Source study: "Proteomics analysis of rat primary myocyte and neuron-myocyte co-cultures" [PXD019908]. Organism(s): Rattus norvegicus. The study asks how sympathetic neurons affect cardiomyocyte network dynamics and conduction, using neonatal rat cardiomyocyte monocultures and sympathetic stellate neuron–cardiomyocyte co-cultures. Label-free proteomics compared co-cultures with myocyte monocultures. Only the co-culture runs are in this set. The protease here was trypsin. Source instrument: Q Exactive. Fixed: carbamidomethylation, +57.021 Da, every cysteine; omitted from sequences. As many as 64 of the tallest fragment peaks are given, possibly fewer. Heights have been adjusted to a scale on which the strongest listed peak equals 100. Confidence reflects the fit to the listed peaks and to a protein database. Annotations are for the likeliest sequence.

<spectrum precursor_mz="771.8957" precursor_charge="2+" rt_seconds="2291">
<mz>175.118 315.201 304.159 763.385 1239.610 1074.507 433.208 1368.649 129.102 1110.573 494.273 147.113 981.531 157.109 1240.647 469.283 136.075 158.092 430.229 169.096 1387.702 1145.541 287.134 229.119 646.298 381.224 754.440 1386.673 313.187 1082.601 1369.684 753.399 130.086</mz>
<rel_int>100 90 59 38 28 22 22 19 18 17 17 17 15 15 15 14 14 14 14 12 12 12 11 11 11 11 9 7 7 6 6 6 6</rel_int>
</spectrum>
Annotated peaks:
  175.12 y1 +R
  304.16 y2 +E
  433.21 y3 +E
  1074.51 y10
  1145.54 y11 +A
  1386.67 y14 +AVA
  469.28 b5
  981.53 b11
  1110.57 b12 +E
  1239.61 b13 +E
  1368.65 b14 +E
  157.11 y1-H2O
  158.09 y1-NH3
  287.13 y2-NH3
  1369.68 y14-NH3
  381.22 b4-NH3
  763.39 precursor-NH3++
  169.10 int AP
  313.19 int AVAA
Sequence: RAVAAPATTAAEEER
Confidence: 0.99
Elemental formula: C63H107N21O24
Calculated mass: 1541.7798 Da
Precursor mass error: -1.9 ppm
Share of listed intensity explained: 64%
Bond coverage: 7 of 14
Protein match: Large neutral amino acids transporter small subunit 1 (Slc7a5, Q63016)
Residues: 9-23
Protein's organism: Rattus norvegicus
Observed mass: 1541.777 Da
Order taken from the database: A2-A4, P6-A11